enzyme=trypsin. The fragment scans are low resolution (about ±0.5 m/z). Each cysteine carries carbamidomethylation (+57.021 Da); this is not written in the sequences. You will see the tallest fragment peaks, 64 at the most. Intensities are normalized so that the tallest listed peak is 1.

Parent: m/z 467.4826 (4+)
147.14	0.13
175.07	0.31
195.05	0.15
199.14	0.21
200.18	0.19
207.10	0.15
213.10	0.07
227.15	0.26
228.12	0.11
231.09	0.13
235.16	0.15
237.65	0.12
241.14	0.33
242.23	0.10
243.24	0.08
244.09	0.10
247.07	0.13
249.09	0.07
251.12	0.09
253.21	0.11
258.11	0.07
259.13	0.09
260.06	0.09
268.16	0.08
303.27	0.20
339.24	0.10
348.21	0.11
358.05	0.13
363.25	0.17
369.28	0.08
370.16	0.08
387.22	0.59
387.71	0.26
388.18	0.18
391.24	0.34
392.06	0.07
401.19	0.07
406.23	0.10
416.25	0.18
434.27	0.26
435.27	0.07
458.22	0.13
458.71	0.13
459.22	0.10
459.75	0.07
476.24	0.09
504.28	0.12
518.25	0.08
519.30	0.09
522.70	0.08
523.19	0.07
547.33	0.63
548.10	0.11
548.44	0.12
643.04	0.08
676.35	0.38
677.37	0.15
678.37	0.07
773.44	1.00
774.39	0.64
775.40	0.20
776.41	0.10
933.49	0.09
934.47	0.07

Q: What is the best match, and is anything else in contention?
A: AKAYLEEECPEMLKR (prob. 99%)

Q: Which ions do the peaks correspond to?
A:
  175.07 y1
  303.27 y2
  387.22 y6²⁺
  406.23 a4
  416.25 y3
  434.27 b4
  435.27 b4+i
  519.30 a5
  547.33 y4 or b5
  676.35 y5 or b6
  773.44 y6
  774.39 y6+i
  933.49 y7
  934.47 b8

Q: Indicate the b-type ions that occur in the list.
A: b4 and b8.

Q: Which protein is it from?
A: Zinc-alpha-2-glycoprotein (Azgp1, Q64726), residues 173 to 187.